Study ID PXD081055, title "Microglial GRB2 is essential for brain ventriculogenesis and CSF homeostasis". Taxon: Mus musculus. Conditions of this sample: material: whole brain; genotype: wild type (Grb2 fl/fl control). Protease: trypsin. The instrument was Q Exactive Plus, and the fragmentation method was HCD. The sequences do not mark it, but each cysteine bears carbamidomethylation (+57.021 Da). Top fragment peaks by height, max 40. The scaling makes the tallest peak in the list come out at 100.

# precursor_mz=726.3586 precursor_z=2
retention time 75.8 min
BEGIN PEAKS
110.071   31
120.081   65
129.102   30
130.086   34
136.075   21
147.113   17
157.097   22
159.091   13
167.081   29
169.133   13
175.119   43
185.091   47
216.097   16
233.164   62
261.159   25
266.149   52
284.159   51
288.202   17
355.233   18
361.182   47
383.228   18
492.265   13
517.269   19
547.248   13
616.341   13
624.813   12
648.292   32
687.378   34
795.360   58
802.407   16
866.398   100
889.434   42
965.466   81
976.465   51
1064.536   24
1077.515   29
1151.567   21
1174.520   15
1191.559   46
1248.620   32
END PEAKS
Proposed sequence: LFNTSSDAVNLDR, confident, 99%
PTMs: none; Calculated mass: 1450.7052 Da; Bond coverage: 9 of 12
Peaks accounted for:
120.08	imm(F)
175.12	y1
233.16	a2
261.16	b2
517.27	y4
616.34	y5
687.38	y6
802.41	y7
889.43	y8
976.47	y9
1077.52	y10
1174.52	y11-NH3
1191.56	y11
Likely interfering peptide: TTPSVVAFTADGER, charge 2, m/z 725.86; its peaks: y3 361.18, y5 547.25, y6 648.29, y7 795.36, y8 866.40, y9 965.47, y10 1064.54, y11 1151.57, y12 1248.62